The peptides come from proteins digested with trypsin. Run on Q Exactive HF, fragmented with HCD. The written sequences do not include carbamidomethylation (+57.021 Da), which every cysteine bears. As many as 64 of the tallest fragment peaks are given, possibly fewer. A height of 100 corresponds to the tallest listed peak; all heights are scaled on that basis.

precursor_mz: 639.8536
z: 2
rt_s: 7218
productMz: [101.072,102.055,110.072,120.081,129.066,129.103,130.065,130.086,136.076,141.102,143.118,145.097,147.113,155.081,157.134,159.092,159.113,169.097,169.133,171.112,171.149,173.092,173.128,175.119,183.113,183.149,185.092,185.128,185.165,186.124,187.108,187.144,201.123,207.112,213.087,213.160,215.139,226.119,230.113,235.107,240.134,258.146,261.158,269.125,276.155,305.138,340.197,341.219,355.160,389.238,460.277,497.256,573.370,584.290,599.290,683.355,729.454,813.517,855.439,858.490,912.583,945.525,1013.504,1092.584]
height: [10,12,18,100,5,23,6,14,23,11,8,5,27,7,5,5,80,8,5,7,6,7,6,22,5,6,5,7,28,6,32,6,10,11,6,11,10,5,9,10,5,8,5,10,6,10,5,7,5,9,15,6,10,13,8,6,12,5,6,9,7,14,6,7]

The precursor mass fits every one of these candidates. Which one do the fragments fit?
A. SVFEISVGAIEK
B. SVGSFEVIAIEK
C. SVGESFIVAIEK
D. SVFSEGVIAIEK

Result: D, SVFSEGVIAIEK.

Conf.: 99%
Ions assigned:
- 102.055: immonium E
- 120.081: immonium F
- 129.103: y1-18
- 130.086: y1-17
- 147.113: y1
- 157.134: IA-28 internal
- 159.113: a2
- 169.097: b2-18
- 185.128: IA internal
- 185.165: VI-28 internal
- 187.108: b2
- 207.112: FS-28 internal
- 213.160: VI internal
- 235.107: FS internal
- 258.146: y2-18
- 276.155: y2
- 341.219: GVIA internal
- 389.238: y3
- 460.277: y4
- 573.370: y5
- 729.454: y7
- 858.490: y8
- 945.525: y9
- 1092.584: y10